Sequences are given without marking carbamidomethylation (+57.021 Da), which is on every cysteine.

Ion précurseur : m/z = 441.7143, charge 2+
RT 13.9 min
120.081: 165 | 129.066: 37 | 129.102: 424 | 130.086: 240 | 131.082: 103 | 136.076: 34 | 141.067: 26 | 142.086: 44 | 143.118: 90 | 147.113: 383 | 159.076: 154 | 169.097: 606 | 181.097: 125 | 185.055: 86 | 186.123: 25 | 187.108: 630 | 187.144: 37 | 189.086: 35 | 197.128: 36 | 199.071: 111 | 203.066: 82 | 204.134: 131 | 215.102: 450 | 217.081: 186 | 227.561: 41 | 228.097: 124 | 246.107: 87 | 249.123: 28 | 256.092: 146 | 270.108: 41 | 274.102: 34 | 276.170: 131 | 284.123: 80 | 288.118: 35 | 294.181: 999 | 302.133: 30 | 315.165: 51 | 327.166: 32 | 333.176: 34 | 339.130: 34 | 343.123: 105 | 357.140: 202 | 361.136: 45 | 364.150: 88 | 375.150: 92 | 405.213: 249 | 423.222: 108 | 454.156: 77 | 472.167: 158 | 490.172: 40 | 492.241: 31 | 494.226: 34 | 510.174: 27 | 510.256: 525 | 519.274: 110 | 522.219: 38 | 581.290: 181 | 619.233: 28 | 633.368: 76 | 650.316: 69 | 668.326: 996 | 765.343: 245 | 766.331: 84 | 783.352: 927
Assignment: VDSASEFK
How sure: 99%
Could also be: none
Mods: none
Calculated monoisotopic mass: 881.4131 Da
Share of listed intensity explained: 79%
Backbone bonds with an ion: 7 of 7
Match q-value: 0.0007
Precursor neutral mass: 881.414 Da
Residues whose order the peaks leave open: none
Assignments: imm. F (120.081), y1-H2O (129.102), y1-NH3 (130.086), SA-CO internal (131.082), SA-H2O internal (141.067), y1 (147.113), SA internal (159.076), DS-H2O internal (185.055), a2 (187.108), SE-CO internal (189.086), SE-H2O internal (199.071), DS internal (203.066), b2 (215.102), SE internal (217.081), SAS-H2O internal (228.097), SAS internal (246.107), DSA-H2O internal (256.092), ASE-H2O internal (270.108), DSA internal (274.102), y2-H2O (276.170), b3-H2O (284.123), ASE internal (288.118), y2 (294.181), b3 (302.133), DSAS internal (361.136), SEF internal (364.150), SASE internal (375.150), y3-H2O (405.213), y3 (423.222), y4-H2O (492.241), y4 (510.256), y5 (581.290), y6-H2O (650.316), y6 (668.326), y7-H2O (765.343), y7-NH3 (766.331), y7 (783.352)

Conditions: The sample was obtained from Escherichia coli. The study repurposes the Citrobacter freundii propanediol utilisation (Pdu) microcompartment, expressed in Escherichia coli, to package a specified DNA segment via an engineered LacI repressor targeted into the shell lumen. Twin-Strep-tagged microcompartments were affinity-purified, separated by SDS-PAGE, and selected gel bands were analysed by mass spectrometry to identify shell proteins and the PduD(1-18)-LacI-EGFP fusion. Recorded for this sample: strain: JW0336 (Keio collection, lacI deletion); material: affinity-purified Pdu microcompartments; treatment: L-arabinose induction; dose: 0.4% L-arabinose; time: 1 h induction; medium: M9 minimal medium with 0.2% glucose; extract: SDS-PAGE gel band tryptic digest; method: nanoLC C18, solariX XR FT-ICR, HCD MS/MS. The sample was digested using trypsin. Which fragmentation method? HCD.